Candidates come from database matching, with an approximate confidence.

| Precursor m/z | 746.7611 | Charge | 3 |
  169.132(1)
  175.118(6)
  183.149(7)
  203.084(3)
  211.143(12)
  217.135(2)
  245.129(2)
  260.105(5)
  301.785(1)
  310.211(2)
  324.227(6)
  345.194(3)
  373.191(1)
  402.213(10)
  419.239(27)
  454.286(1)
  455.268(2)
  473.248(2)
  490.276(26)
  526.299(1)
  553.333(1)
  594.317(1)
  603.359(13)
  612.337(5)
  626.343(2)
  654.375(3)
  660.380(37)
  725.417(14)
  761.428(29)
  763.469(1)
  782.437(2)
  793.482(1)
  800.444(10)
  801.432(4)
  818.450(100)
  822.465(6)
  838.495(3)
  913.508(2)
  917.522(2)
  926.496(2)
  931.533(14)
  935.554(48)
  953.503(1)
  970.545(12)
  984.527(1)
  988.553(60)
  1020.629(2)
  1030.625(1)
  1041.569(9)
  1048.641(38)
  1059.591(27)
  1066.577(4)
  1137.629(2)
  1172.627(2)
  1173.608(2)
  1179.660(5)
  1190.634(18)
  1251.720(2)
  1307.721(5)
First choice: LPVKDTAPLIMAGLGTGLAPFR
Estimated confidence: 0.99
Modified residues: none
Monoisotopic mass: 2237.2606 Da
Matched intensity: 90%
Neutral mass: 2237.261 Da
Residues the ladder does not order: L1-P2, K4-D5, P20-F21
Ion assignments: y1 175.118; y3 419.239; y4 490.276; y5 603.359; y6 660.380; y7 761.428; y8 818.450; y9 931.533; y10 988.553; y11 1059.591; y12 1190.634; b2 211.143; b3 310.211; b5 553.333; b6 654.375; b7 725.417; b8 822.465; b9 935.554; b10 1048.641; y3-NH3 402.213; y4-NH3 473.248; y8-H2O 800.444; y10-H2O 970.545; y12-H2O 1172.627; y12-NH3 1173.608; b10-H2O 1030.625; a2 183.149; int MA 203.084; int IM-CO 217.135; int IM 245.129; int MAG 260.105; int PLI 324.227; int IMAG 373.191; int PLIM 455.268; int PVKDTA 612.337

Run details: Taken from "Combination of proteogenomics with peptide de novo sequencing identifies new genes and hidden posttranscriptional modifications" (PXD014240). Organism of origin: Sordaria macrospora. Digestion protease: trypsin.